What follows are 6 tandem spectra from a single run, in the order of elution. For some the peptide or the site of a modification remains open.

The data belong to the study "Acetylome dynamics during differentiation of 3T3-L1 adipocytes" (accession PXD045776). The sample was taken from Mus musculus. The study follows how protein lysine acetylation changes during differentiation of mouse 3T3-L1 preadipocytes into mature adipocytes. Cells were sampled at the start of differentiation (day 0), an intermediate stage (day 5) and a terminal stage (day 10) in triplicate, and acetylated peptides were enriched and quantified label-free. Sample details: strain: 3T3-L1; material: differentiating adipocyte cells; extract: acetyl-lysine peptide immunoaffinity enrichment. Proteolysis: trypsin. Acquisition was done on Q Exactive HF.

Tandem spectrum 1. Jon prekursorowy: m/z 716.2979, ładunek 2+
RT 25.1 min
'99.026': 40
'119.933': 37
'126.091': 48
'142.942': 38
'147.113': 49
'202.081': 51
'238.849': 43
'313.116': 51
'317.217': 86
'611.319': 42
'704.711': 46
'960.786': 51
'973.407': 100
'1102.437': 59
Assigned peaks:
147.11: y1
317.22: y2
611.32: y4
973.41: y7
202.08: b2
313.12: b3-NH3
126.09: imm(K(ac)-NH3)
Hits:
- SNQESDC(+57.02)M(+15.99)FK(+42.01)K - highly likely

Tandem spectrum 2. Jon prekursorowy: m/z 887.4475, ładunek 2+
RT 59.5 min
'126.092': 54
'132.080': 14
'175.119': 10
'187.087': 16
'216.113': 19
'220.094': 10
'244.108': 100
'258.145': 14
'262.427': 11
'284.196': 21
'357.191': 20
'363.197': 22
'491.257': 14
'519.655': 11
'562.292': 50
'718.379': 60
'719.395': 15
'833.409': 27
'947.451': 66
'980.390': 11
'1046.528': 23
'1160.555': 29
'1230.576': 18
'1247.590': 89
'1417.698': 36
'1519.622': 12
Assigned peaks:
175.12: y1
363.20: y3
491.26: y4
562.29: y5
718.38: y7
833.41: y8
947.45: y9
1046.53: y10
1160.56: y11
1247.59: y12
1417.70: y13
244.11: b2
357.19: b3
1230.58: y12-NH3
216.11: a2
258.15: int K(+42.01)S
284.20: int LK(+42.01)
126.09: imm(K(ac)-NH3)
Hits:
- GWLK(+42.01)SNVNDGVAQSTR - almost certain

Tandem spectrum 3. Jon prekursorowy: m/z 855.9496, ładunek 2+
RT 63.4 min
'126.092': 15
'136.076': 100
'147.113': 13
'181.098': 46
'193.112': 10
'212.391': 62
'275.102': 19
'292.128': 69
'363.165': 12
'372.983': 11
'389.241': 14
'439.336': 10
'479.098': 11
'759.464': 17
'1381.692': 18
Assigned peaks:
147.11: y1
389.24: y3
759.46: y6
292.13: b2
363.17: b3
275.10: b2-NH3
126.09: imm(K(ac)-NH3)
136.08: imm(Y)
Hits:
- YQASTSNTVSK(+42.01)LLEK - highly likely

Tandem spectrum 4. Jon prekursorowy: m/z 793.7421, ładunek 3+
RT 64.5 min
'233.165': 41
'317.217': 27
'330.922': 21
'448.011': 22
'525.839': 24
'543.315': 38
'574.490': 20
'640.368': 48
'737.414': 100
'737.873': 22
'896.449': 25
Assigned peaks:
317.22: y2
543.32: y4
640.37: y5
737.41: y6
233.17: a2
Hits:
- FIQENVFSAANHNGLPPPEK(+42.01)K - about even

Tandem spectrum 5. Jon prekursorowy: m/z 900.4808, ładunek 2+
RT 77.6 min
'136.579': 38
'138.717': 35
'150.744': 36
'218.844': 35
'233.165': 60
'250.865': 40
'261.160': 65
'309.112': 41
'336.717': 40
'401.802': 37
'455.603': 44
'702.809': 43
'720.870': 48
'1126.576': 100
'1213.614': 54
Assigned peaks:
1126.58: y9
720.87: y13++
261.16: b2
1213.61: b12
233.17: a2
Hits:
- IFVGGLSPDTPEEK(+42.01)IR - highly likely

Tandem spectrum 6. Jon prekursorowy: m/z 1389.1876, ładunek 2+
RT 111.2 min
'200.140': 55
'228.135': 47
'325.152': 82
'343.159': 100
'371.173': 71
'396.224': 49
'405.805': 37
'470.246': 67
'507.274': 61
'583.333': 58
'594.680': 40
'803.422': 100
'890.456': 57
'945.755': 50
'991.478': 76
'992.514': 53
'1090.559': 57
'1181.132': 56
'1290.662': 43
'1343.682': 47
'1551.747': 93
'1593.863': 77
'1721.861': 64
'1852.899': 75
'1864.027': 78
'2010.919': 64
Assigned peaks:
803.42: y7
890.46: y8
991.48: y9
1090.56: y10
1290.66: y12
396.22: b4
371.17: int PLC(+57.02)
470.25: int PLC(+57.02)V
Hits:
- GQPLC(+57.02)VLSAMK(+42.01)METVVTSPMEGTIR - highly likely